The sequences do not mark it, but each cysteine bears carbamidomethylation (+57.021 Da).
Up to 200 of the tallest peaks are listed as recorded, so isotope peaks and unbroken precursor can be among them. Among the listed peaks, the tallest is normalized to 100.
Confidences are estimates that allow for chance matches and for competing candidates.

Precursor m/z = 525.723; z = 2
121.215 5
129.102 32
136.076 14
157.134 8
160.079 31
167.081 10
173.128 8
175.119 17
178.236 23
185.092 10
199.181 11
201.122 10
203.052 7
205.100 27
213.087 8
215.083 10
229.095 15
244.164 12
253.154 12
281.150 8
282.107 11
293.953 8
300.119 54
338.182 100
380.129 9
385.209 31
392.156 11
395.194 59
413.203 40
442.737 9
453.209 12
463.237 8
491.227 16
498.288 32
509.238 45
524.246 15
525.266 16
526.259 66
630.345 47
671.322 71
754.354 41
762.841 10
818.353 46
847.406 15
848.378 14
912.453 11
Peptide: MTM(+15.99)FADYR, 99%
Mods: oxidation on M3; Chemical formula: C45H67N11O14S2; Monoisotopic mass: 1049.4310 Da; Bond coverage: 5 of 7; Order not shown by the fragments: M1-T2, F4-A5
Explained peaks:
338.182 y2
671.322 y5
818.353 y6
754.354 y6-CH4SO
205.100 a2
175.119 y1
136.076 Imm-Y
453.209 y3
215.083 b2-H2O
380.129 b3

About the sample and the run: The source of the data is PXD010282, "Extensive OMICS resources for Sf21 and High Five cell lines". Organisms in this study: Spodoptera frugiperda and Trichoplusia ni. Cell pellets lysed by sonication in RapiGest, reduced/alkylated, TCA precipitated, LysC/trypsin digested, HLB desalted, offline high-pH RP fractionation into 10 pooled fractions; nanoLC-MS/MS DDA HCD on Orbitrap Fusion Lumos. Recorded for this sample: strain: High Five; material: cells; extract: tryptic peptides, high pH reversed-phase prefractionated; method: MaxQuant Andromeda peak list, HCD FTMS. Protease used: trypsin. Multiply charged fragments may be listed at their singly charged m/z, since the data were charge-deconvoluted.